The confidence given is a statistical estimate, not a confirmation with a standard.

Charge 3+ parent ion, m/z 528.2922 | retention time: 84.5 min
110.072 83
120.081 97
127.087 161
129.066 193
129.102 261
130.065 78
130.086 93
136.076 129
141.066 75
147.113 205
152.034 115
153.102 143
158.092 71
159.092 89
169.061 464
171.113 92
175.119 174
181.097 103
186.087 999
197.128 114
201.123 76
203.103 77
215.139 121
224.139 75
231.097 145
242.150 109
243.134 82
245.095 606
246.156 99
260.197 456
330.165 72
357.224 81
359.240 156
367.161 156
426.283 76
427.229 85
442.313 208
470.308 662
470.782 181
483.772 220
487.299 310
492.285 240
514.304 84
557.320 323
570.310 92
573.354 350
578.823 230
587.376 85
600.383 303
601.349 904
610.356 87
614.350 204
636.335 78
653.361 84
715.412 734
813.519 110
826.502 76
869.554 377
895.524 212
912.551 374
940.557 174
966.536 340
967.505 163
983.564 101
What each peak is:
* 147.113 = y1 +K
* 260.197 = y2 +I
* 587.376 = y5 +VID
* 912.551 = y8 +PGK[Carbamyl]
* 578.823 = y10^2 +PM[Oxidation]
* 186.087 = b2 +GQ
* 427.229 = b5 +IGA
* 129.102 = y1-H2O
* 130.086 = y1-NH3
* 895.524 = y8-NH3
* 570.310 = y10-NH3^2
* 169.061 = b2-NH3
* 158.092 = a2
* 242.150 = int IGA
* 653.361 = int PGK[Carbamyl]VID
Ranking:
* GQIGAPM[Oxidation]PGK[Carbamyl]VIDIK [favoured, 80%]
Neutral mass: 1581.855 Da

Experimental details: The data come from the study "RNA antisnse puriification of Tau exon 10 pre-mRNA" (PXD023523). The biological source of the sample is Homo sapiens. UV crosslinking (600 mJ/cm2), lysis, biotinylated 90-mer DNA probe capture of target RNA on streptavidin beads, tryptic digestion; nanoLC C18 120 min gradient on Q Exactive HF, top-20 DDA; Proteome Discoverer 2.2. Sample details: strain: SH-SY5Y; material: cells; genotype: stably expressing Tau minigene; treatment: Tau minigene pre-mRNA probe pull-down; extract: RNA antisense purification after UV crosslinking. The proteins underwent trypsin digestion. Recorded with HCD fragmentation (instrument: Q Exactive HF).